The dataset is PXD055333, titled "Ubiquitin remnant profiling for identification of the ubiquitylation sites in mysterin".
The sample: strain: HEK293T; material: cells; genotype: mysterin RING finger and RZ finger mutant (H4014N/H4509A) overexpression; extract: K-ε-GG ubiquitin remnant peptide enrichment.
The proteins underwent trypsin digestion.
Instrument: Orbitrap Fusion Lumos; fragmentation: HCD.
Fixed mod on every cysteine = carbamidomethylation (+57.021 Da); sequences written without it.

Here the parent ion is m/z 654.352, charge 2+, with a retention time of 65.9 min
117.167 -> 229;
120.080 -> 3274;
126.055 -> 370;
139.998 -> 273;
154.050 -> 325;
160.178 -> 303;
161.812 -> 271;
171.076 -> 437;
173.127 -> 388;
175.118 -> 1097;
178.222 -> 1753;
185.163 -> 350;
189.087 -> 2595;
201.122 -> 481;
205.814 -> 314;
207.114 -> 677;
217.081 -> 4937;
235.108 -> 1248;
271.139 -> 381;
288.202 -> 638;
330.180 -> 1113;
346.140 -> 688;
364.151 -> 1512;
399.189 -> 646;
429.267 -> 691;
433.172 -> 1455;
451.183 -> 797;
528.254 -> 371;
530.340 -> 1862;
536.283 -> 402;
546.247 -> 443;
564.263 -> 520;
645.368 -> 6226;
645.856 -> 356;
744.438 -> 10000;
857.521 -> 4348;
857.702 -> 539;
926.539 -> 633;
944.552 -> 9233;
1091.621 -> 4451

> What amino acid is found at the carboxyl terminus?
R, arginine.

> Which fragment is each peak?
175.118 is y1, 288.202 is y2, 530.340 is y3, 645.368 is y4, 744.438 is y5, 857.521 is y6, 429.267 is y6^2, 944.552 is y7, 1091.621 is y8, 217.081 is b2, 364.151 is b3, 451.183 is b4, 564.263 is b5, 926.539 is y7-H2O, 346.140 is b3-H2O, 433.172 is b4-H2O, 189.087 is a2, 173.127 is SL-CO internal, 201.122 is SL internal, 207.114 is FS-CO internal, 235.108 is FS internal, 120.080 is imm F

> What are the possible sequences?
SEFSLVDK(gg)LR
Confidence: secure
Lower-ranked matches: none close

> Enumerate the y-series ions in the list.
y1, y2, y3, y4, y5, y6, y7 and y8.

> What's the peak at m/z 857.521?
The peak at m/z 857.521 comes from y6, that is, the last 6 residues (LVDKLR), charge 1+.